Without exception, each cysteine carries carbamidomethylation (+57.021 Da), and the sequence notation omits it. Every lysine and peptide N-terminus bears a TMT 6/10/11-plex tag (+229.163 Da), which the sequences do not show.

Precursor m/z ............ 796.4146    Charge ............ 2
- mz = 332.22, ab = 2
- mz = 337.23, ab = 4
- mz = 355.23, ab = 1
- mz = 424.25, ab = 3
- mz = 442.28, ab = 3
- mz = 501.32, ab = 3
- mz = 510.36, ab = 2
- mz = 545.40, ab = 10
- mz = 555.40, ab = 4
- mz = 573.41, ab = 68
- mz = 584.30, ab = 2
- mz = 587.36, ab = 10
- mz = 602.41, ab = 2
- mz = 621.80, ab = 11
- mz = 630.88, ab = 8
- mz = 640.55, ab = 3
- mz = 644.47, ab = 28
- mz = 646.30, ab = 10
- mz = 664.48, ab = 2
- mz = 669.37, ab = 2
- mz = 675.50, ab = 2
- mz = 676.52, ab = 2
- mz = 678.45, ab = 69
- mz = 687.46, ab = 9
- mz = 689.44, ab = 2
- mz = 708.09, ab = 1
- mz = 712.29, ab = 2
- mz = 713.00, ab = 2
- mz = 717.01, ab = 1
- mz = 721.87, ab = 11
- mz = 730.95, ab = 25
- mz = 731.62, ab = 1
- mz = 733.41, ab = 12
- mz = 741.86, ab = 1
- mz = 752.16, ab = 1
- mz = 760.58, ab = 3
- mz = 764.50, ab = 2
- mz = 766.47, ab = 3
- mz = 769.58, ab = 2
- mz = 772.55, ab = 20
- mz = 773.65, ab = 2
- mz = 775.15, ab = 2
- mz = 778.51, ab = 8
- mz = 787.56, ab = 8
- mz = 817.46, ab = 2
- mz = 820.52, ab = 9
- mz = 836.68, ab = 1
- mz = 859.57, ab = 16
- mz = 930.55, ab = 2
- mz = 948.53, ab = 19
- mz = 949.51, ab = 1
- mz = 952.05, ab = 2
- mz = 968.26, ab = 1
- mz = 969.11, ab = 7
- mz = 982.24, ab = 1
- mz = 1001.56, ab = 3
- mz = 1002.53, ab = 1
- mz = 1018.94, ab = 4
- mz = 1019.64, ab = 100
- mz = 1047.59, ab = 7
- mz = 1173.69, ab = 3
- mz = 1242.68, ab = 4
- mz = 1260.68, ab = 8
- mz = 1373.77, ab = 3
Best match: DSLVQSCPGSLSL (99%)
Calculated mass: 1590.8126 Da
Mass error: +1.3 ppm
Protein: Serine/arginine repetitive matrix protein 2 (SRRM2, Q9UQ35)
Species: Homo sapiens
Measured neutral mass: 1590.815 Da
Stretches of unproven order: D1-L3, P8-G9, S12-L13
Explained peaks: 573.41 (y6) | 733.41 (y7) | 820.52 (y8) | 948.53 (y9) | 1047.59 (y10) | 545.40 (b3) | 644.47 (b4) | 772.55 (b5) | 859.57 (b6) | 1019.64 (b7) | 1173.69 (b9) | 1260.68 (b10) | 1373.77 (b11) | 555.40 (y6-H2O) | 1001.56 (b7-H2O) | 1242.68 (b10-H2O) | 787.56 (parent-H2O 2+) | 773.65 (b5 isotope) | 949.51 (y9 isotope)

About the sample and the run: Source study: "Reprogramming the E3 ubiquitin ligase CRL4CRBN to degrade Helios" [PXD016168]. The sample was prepared from Homo sapiens. The sample: run type: fraction series; strain: Jurkat; material: cells; health: T-cell acute lymphoblastic leukemia cell line; time: 4 hours; tmt channels: vehicle (DMSO) x3, ALV1 1 µM, ALV2 1 µM; fraction: 14. Enzymatic digestion was performed using trypsin. Instrument: Orbitrap Fusion Lumos; fragmentation: CID. Fragments were measured at unit resolution, so match them within 0.5 m/z.